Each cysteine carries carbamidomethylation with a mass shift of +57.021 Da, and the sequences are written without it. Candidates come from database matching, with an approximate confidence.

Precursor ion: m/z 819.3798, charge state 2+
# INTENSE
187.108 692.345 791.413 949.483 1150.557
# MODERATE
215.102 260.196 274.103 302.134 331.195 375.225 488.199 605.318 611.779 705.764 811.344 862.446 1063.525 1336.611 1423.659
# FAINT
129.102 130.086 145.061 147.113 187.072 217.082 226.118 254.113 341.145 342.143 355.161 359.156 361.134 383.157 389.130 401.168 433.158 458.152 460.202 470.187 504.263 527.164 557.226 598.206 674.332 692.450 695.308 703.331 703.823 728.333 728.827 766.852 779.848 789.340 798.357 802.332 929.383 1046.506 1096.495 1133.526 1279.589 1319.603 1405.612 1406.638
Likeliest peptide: DVSGESNSAVSTEDLK 99%
Elemental formula: C65H108N18O31 | Calculated mass: 1636.7428 Da | Precursor error: +1.4 ppm | Source protein: La-related protein 4 (LARP4, Q71RC2) | Position in protein: 105-120 | Organism: Homo sapiens
Annotated peaks: 692.345 (y6), 1150.557 (y11), 187.108 (a2), 791.413 (y7), 949.483 (y9), 215.102 (b2), 862.446 (y8), 1063.525 (y10), 1423.659 (y14), 274.103 (internal SGE), 1336.611 (y13), 605.318 (y5), 260.196 (y2), 488.199 (b5), 302.134 (b3), 375.225 (y3), 341.145 (b4-H2O), 147.113 (y1), 1279.589 (y12), 1133.526 (y11-NH3), 145.061 (internal SG), 1406.638 (y14-NH3), 1046.506 (y10-NH3), 359.156 (b4), 703.823 (y14-NH3^2), 129.102 (y1-H2O), 130.086 (y1-NH3), 470.187 (b5-H2O), 460.202 (a5), 361.134 (internal SGES), 703.331 (y14-H2O^2), 187.072 (internal GE), 504.263 (y4), 1319.603 (y13-NH3), 433.158 (internal STED), 557.226 (b6-H2O), 674.332 (y6-H2O), 217.082 (internal ES), 929.383 (b10-NH3)

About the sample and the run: Derived from Homo sapiens. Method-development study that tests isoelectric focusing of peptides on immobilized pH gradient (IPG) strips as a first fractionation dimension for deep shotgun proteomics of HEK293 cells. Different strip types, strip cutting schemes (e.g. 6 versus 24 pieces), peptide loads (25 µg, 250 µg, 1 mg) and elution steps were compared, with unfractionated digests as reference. Experimental condition: run type: fraction series; strain: HEK293; material: cells; fraction: 03. Fragment ions were generated by HCD.